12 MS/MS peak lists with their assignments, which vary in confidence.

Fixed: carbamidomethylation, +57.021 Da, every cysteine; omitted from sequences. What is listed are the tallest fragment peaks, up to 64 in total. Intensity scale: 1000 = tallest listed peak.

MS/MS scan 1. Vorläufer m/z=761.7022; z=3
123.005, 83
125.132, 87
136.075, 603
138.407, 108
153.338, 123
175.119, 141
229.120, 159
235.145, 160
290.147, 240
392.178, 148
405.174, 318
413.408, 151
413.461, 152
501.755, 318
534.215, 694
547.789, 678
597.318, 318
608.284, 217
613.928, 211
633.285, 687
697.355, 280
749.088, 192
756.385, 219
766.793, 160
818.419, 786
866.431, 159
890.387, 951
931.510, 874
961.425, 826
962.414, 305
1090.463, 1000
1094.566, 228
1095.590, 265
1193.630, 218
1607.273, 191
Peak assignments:
175.12,y1 +R
290.15,y2 +D
405.17,y3 +D
534.22,y4 +E
633.29,y5 +V
890.39,y7 +EQ
961.43,y8 +A
1090.46,y9 +E
608.28,b5
818.42,b7 +PL
931.51,b8 +I
1094.57,b9 +Y
547.79,b9^2+
1193.63,b10 +V
597.32,b10^2+
697.36,b12^2+ +EA
866.43,b15-H2O^2+
229.12,int VE
136.08,imm(Y)
Likeliest peptide: KQM[Oxidation]GFPLIYVEAEQVEDDR, 0.99
Calculated mass: 2282.0889 Da | Bonds covered: 12 of 18 | Neutral mass: 2282.085 Da

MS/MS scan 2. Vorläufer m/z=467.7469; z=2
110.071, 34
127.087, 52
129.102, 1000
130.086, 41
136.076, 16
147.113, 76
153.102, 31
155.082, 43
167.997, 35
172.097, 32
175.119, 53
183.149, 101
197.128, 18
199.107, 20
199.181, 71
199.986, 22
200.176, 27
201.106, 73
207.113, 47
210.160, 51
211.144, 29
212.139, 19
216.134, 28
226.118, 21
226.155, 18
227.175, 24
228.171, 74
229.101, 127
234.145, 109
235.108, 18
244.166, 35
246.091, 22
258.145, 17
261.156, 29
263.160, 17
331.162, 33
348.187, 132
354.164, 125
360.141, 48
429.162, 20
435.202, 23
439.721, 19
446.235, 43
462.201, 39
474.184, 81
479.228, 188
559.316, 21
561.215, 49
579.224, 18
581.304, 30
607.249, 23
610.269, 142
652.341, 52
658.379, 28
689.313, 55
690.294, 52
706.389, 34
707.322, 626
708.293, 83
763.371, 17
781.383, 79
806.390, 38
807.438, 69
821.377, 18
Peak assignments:
147.11,y1 +K
234.15,y2 +S
348.19,y3 +N
479.23,y4 +M
610.27,y5 +M
707.32,y6 +P
354.16,y6^2+
806.39,y7 +V
228.17,b2 +KV
129.10,y1-H2O
130.09,y1-NH3
216.13,y2-H2O
331.16,y3-NH3
462.20,y4-NH3
689.31,y6-H2O
690.29,y6-NH3
210.16,b2-H2O
211.14,b2-NH3
200.18,a2
197.13,int VP
201.11,int PM-CO
229.10,int PM
246.09,int MN
360.14,int PMM
474.18,int PMMN
561.22,int PMMNS
Likeliest peptide: KVPMMNSK, 0.99
Calculated mass: 933.4776 Da | Bonds covered: 7 of 7 | Neutral mass: 933.479 Da

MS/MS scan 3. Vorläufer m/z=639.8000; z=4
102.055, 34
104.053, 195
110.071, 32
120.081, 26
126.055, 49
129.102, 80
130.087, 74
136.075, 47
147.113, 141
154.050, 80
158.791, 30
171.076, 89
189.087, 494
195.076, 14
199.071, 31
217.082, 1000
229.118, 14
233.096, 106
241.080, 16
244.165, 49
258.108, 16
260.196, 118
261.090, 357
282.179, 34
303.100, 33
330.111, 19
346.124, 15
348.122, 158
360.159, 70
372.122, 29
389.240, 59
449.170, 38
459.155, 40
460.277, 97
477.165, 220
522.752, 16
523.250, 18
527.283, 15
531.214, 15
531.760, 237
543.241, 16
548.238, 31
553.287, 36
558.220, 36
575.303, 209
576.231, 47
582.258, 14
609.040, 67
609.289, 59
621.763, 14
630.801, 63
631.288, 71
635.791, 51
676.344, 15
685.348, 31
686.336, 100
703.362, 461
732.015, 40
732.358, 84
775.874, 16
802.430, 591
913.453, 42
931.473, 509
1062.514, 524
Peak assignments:
147.11,y1 +K
260.20,y2 +L
389.24,y3 +E
460.28,y4 +A
575.30,y5 +D
703.36,y6 +Q
802.43,y7 +V
931.47,y8 +E
1062.51,y9 +M
531.76,y9^2+
129.10,y1-H2O
130.09,y1-NH3
685.35,y6-H2O
686.34,y6-NH3
522.75,y9-H2O^2+
523.25,y9-NH3^2+
630.80,b11-H2O^2+
631.29,b11-NH3^2+
189.09,int SE-CO
199.07,int SE-H2O
217.08,int SE
229.12,int DL
233.10,int EM-CO
261.09,int EM
330.11,int SEM-H2O
348.12,int SEM
360.16,int MEV
477.17,int SEME
102.06,imm(E)
104.05,imm(M)
120.08,imm(F)
136.08,imm(Y)
Likeliest peptide: [Carbamyl]-TSGPFEPDLYKSEMEVQDAELK, 0.70; else TSGPFEPDLYK[Carbamyl]SEMEVQDAELK, 0.20
Neutral mass: 2555.171 Da

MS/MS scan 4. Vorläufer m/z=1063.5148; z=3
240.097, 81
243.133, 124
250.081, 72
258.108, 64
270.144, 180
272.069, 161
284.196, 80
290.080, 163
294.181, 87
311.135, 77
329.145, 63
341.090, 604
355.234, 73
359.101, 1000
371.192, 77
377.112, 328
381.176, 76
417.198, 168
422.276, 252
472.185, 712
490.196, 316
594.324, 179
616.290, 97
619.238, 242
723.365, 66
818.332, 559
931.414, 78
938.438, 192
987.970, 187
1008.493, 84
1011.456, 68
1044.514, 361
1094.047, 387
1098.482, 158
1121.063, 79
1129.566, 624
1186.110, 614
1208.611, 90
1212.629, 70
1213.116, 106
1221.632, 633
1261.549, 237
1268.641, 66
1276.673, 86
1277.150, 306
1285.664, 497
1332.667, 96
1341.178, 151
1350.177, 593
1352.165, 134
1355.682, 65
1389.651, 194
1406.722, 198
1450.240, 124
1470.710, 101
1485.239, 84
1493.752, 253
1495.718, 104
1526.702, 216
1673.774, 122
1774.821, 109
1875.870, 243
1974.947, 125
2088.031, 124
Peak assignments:
294.18,y2 +FK
422.28,y3 +K
594.32,y5 +GD
723.37,y6 +E
1011.46,y8 +CQ
1098.48,y9 +S
1261.55,y10 +Y
1389.65,y11 +K
1526.70,y12 +H
1673.77,y13 +F
1774.82,y14 +T
1875.87,y15 +T
938.44,y15^2+
1974.95,y16 +V
987.97,y16^2+
2088.03,y17 +L
1044.51,y17^2+
1094.05,y18^2+ +V
1129.57,y19^2+ +A
1186.11,y20^2+ +L
1221.63,y21^2+ +A
1285.66,y22^2+ +Q
1350.18,y23^2+ +E
1406.72,y24^2+ +L
1450.24,y25^2+ +S
1493.75,y26^2+ +S
290.08,b2 +[Acetyl]-CS
377.11,b3 +S
490.20,b4 +L
619.24,b5 +E
818.33,b7 +QA
931.41,b8 +L
1121.06,y19-NH3^2+
1212.63,y21-H2O^2+
1213.12,y21-NH3^2+
1277.15,y22-NH3^2+
1341.18,y23-H2O^2+
1485.24,y26-NH3^2+
272.07,b2-H2O
359.10,b3-H2O
472.19,b4-H2O
240.10,int EQ-H2O
243.13,int LE
258.11,int EQ
284.20,int LAV
311.14,int EQA-H2O
329.15,int EQA
355.23,int ALAV
371.19,int LEQ
417.20,int SSLE
Likeliest peptide: [Acetyl]-CSSLEQALAVLVTTFHKYSCQEGDKFK, 0.99
Calculated mass: 3187.5318 Da | Bonds covered: 23 of 26 | Neutral mass: 3187.523 Da

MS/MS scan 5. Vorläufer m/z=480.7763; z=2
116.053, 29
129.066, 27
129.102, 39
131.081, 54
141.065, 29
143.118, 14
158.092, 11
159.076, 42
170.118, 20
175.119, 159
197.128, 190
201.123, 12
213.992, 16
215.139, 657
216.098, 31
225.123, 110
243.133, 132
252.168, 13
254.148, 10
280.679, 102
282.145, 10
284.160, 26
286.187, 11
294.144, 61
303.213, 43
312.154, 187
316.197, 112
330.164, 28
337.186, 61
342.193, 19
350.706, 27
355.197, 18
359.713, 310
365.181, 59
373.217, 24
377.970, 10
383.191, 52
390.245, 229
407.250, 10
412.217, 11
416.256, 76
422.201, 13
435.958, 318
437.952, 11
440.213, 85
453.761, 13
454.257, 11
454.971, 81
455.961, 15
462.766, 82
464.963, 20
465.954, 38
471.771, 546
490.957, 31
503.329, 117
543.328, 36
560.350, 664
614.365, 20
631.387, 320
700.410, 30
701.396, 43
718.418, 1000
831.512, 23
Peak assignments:
175.12,y1 +R
303.21,y2 +K
390.25,y3 +S
503.33,y4 +L
252.17,y4^2+
560.35,y5 +G
280.68,y5^2+
631.39,y6 +A
316.20,y6^2+
718.42,y7 +S
359.71,y7^2+
416.26,y8^2+ +L
243.13,b2 +EL
330.16,b3 +S
158.09,y1-NH3
286.19,y2-NH3
373.22,y3-NH3
543.33,y5-NH3
614.37,y6-NH3
700.41,y7-H2O
701.40,y7-NH3
350.71,y7-H2O^2+
407.25,y8-H2O^2+
225.12,b2-H2O
312.15,b3-H2O
383.19,b4-H2O
440.21,b5-H2O
215.14,a2
471.77,precursor-H2O^2+
129.07,int AG
131.08,int SA-CO
141.07,int SA-H2O
159.08,int SA
201.12,int LS
216.10,int SAG
Likeliest peptide: ELSAGLSKR, 0.99
Calculated mass: 959.5400 Da | Bonds covered: 8 of 8 | Neutral mass: 959.538 Da

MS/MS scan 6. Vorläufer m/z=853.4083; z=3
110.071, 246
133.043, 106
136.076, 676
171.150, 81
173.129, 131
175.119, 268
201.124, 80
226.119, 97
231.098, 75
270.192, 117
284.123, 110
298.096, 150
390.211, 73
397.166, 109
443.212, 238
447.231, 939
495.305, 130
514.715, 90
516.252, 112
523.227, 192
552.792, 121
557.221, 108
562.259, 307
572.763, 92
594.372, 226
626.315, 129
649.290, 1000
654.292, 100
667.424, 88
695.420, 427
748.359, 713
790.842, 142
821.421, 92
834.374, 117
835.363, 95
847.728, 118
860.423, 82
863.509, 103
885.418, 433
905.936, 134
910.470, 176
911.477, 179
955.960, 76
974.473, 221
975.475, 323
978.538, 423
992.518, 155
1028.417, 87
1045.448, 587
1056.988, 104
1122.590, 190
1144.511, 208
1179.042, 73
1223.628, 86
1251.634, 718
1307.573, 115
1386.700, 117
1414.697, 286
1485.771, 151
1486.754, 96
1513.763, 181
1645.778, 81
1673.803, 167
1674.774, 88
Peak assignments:
175.12,y1 +R
390.21,y4 +AGS
447.23,y5 +G
562.26,y6 +N[Deamidated]
649.29,y7 +S
748.36,y8 +V
885.42,y9 +H
443.21,y9^2+
1045.45,y10 +C
523.23,y10^2+
1144.51,y11 +V
572.76,y11^2+
1307.57,y12 +Y
654.29,y12^2+
790.84,y15^2+ +SGE
270.19,b2 +RI
495.31,b4 +PQ
594.37,b5 +V
695.42,b6 +T
863.51,b8 +PA
978.54,b9 +D
1122.59,b11 +SG
1251.63,b12 +E
626.32,b12^2+
1414.70,b13 +Y
1513.76,b14 +V
1673.80,b15 +C
905.94,b16^2+ +H
1028.42,y10-NH3
514.72,y10-NH3^2+
552.79,b11-H2O^2+
667.42,a6
1386.70,a13
1485.77,a14
847.73,precursor-NH3^3+
173.13,int VT-CO
201.12,int VT
226.12,int PQ
284.12,int PAD
298.10,int CH
397.17,int VCH
557.22,int PADSGE
110.07,imm(H)
133.04,imm(C(cam))
136.08,imm(Y)
Likeliest peptide: RIPQVTPADSGEYVCHVSN[Deamidated]GAGSR, 0.99
Calculated mass: 2557.1979 Da | Bonds covered: 17 of 23 | Neutral mass: 2557.203 Da

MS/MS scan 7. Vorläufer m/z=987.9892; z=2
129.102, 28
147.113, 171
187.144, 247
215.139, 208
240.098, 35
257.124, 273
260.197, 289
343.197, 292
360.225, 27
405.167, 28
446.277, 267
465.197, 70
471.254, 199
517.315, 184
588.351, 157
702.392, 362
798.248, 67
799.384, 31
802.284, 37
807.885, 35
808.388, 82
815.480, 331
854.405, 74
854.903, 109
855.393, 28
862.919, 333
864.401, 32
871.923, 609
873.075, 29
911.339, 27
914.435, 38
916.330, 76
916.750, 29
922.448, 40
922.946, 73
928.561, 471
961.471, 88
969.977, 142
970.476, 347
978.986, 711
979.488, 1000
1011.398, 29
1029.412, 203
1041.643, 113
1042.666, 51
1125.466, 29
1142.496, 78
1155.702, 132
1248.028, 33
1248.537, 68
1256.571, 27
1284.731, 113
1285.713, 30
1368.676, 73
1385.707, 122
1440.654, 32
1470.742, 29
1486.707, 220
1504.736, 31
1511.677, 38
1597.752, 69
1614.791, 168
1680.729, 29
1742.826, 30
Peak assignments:
147.11,y1 +K
260.20,y2 +L
446.28,y3 +W
517.32,y4 +A
588.35,y5 +A
702.39,y6 +N
815.48,y7 +L
928.56,y8 +L
1041.64,y9 +I
1284.73,y11 +EN
129.10,y1-H2O
922.45,y15-H2O^2+
922.95,y15-NH3^2+
802.28,b6-H2O
916.33,b7-H2O
1029.41,b8-H2O
1142.50,b9-H2O
1256.57,b10-NH3
1440.65,b12-H2O
215.14,a2
343.20,a3
978.99,precursor-H2O^2+
979.49,precursor-NH3^2+
257.12,int NAA
Likeliest peptide: IQ[Deamidated]QCCENILLNAAWLK, 0.80; else IQQ[Deamidated]CCENILLNAAWLK, 0.15
Neutral mass: 1973.964 Da

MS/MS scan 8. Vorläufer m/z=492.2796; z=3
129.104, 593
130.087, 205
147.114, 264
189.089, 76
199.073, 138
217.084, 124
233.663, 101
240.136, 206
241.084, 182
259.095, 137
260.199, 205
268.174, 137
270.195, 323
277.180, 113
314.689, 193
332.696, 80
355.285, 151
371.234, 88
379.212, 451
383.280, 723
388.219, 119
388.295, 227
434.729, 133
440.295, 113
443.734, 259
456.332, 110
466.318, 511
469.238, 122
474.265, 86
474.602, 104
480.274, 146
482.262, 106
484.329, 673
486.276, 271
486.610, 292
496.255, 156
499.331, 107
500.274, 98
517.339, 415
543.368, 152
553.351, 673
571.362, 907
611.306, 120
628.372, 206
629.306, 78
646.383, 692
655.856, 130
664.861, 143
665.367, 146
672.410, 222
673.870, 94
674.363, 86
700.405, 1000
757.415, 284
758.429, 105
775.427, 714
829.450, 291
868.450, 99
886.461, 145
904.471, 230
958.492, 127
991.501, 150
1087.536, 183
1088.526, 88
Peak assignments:
147.11,y1 +K
260.20,y2 +L
388.30,y3 +K
517.34,y4 +E
646.38,y5 +E
775.43,y6 +E
388.22,y6^2+
904.47,y7 +E
991.50,y8 +S
496.26,y8^2+
270.20,b2 +RI
383.28,b3 +L
484.33,b4 +T
571.36,b5 +S
700.41,b6 +E
829.45,b7 +E
958.49,b8 +E
1087.54,b9 +E
664.86,b11^2+ +KL
129.10,y1-H2O
130.09,y1-NH3
499.33,y4-H2O
628.37,y5-H2O
314.69,y5-H2O^2+
757.42,y6-H2O
379.21,y6-H2O^2+
886.46,y7-H2O
443.73,y7-H2O^2+
466.32,b4-H2O
233.66,b4-H2O^2+
553.35,b5-H2O
277.18,b5-H2O^2+
655.86,b11-H2O^2+
355.29,a3
456.33,a4
543.37,a5
672.41,a6
486.28,precursor-H2O^3+
189.09,int TS
199.07,int SE-H2O
217.08,int SE
241.08,int EE-H2O
259.10,int EE
371.23,int EKL
500.27,int EEKL
486.61,precursor-H2O^3+ M+1
665.37,b11^2+ M+1
Likeliest peptide: RILTSEEEEKLK, 0.99
Calculated mass: 1473.8039 Da | Bonds covered: 10 of 11 | Neutral mass: 1473.817 Da

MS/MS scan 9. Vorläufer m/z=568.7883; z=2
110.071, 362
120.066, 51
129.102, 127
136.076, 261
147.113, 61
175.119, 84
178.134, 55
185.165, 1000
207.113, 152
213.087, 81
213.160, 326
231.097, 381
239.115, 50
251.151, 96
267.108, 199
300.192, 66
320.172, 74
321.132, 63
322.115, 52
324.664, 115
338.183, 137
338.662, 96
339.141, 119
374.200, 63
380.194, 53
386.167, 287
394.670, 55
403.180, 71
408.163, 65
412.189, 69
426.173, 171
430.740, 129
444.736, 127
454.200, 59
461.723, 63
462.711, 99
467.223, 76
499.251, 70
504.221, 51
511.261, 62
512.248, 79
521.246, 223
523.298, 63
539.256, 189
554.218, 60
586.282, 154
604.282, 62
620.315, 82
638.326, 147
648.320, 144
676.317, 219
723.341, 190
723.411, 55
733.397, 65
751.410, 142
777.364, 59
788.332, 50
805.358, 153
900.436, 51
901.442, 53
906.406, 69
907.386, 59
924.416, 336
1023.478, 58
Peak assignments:
120.07,y1 +T
386.17,y3 +HE
499.25,y4 +L
586.28,y5 +S
723.34,y6 +H
924.42,y8 +SN
462.71,y8^2+
1023.48,y9 +V
512.25,y9^2+
213.16,b2 +LV
300.19,b3 +S
638.33,b6 +NHS
751.41,b7 +L
444.74,b8^2+ +H
231.10,y2-H2O
906.41,y8-H2O
907.39,y8-NH3
454.20,y8-NH3^2+
620.32,b6-H2O
733.40,b7-H2O
185.17,a2
723.41,a7
239.12,int HE-CO
251.15,int LH
267.11,int HE
320.17,int HSL-H2O
321.13,int SNH-H2O
338.18,int HSL
339.14,int SNH
380.19,int LHE
426.17,int SNHS
467.22,int SLHE
110.07,imm(H)
Likeliest peptide: LVSNHSLHET, 0.99
Calculated mass: 1135.5622 Da | Bonds covered: 9 of 9 | Neutral mass: 1135.562 Da

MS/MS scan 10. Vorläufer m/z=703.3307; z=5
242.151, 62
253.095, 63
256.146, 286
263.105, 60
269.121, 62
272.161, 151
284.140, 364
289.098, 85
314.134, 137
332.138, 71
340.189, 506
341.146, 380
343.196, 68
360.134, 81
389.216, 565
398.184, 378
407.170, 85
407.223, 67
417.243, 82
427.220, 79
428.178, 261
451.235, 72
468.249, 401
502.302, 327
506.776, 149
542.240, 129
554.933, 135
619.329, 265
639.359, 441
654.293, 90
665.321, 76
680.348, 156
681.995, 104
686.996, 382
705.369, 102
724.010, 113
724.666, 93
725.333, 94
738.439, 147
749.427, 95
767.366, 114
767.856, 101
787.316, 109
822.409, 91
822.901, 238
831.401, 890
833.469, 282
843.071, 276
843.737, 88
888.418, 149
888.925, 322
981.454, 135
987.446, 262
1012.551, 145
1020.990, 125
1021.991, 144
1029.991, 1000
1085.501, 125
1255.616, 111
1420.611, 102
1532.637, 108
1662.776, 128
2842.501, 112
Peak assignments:
389.22,y4
502.30,y5 +I
639.36,y6 +H
738.44,y7 +V
1012.55,y9 +HH
506.78,y9^2+
1255.62,y11 +QD
831.40,y15^2+
888.42,y16^2+ +N
981.45,y17^2+ +W
1029.99,y18^2+ +P
687.00,y18^3+
767.37,y20^3+ +LQ
272.16,b3 +TVA
343.20,b4 +A
822.41,y15-H2O^2+
822.90,y15-NH3^2+
1020.99,y18-H2O^2+
1085.50,y19-NH3^2+
542.24,b6-H2O
242.15,int LQ
253.10,int HD
256.15,int PW-CO
284.14,int PW
289.10,int AGC
314.13,int SPE
340.19,int PEL
341.15,int PDQ
360.13,int AAGC
398.18,int PWN
407.17,int PGHD
427.22,int SPEL
428.18,int PDQS
468.25,int PELQ
Likeliest peptide: TVAAGCPDQSPELQPWNPGHDQDHHVHIGQGK, 0.90
Calculated mass: 3511.6076 Da | Bonds covered: 13 of 31 | Neutral mass: 3511.617 Da

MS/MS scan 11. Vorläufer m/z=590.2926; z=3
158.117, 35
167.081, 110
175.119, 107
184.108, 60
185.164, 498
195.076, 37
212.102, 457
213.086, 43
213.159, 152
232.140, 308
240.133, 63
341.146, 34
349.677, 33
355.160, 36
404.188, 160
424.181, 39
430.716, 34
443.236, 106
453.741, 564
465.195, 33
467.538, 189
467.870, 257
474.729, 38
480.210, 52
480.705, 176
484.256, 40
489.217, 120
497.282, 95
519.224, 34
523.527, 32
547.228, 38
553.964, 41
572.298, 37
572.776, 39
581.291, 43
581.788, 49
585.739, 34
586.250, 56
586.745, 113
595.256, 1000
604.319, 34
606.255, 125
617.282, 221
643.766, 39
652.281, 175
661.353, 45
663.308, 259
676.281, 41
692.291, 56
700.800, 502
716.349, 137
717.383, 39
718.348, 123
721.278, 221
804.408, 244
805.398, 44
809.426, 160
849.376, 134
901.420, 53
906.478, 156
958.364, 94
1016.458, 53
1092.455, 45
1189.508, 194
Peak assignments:
175.12,y1 +R
232.14,y2 +G
404.19,y4 +GD
606.26,y6 +SD
721.28,y7 +D
849.38,y8 +K
489.22,y9^2+ +Q
1092.46,y10 +D
1189.51,y11 +P
595.26,y11^2+
652.28,y12^2+ +N
700.80,y13^2+ +P
467.54,y13^3+
480.21,y9-H2O^2+
480.71,y9-NH3^2+
586.25,y11-H2O^2+
586.75,y11-NH3^2+
643.77,y12-NH3^2+
692.29,y13-NH3^2+
184.11,int PN-CO
185.16,int LV-CO
212.10,int PN
213.09,int PD
213.16,int LV
341.15,int PDQ
424.18,int PNPD
467.87,y13^3+ M+1
Likeliest peptide: RLVPNPDQKDSDGDGR, 0.99
Calculated mass: 1767.8500 Da | Bonds covered: 11 of 15 | Neutral mass: 1767.856 Da

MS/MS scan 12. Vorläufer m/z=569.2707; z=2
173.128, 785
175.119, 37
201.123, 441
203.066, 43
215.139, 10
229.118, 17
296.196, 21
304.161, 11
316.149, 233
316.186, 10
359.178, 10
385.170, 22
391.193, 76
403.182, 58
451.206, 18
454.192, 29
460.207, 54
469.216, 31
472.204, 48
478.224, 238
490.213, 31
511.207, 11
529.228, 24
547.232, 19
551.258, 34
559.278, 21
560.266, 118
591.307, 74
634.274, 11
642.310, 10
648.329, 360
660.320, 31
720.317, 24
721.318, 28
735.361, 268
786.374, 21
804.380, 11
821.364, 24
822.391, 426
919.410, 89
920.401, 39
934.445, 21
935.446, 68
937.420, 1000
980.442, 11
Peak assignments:
175.12,y1 +R
304.16,y2 +E
391.19,y3 +S
478.22,y4 +S
591.31,y5 +L
648.33,y6 +G
735.36,y7 +S
822.39,y8 +S
937.42,y9 +D
469.22,y9^2+
201.12,b2 +SL
316.15,b3 +D
403.18,b4 +S
490.21,b5 +S
547.23,b6 +G
660.32,b7 +L
359.18,y7-H2O^2+
804.38,y8-H2O
919.41,y9-H2O
920.40,y9-NH3
385.17,b4-H2O
472.20,b5-H2O
529.23,b6-H2O
642.31,b7-H2O
173.13,a2
560.27,precursor-H2O^2+
203.07,int DS
229.12,int LD
Likeliest peptide: SLDSSGLSSER, 0.99
Calculated mass: 1136.5309 Da | Bonds covered: 9 of 10 | Neutral mass: 1136.527 Da

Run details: Biological source: Homo sapiens. Spectra were acquired by HCD fragmentation.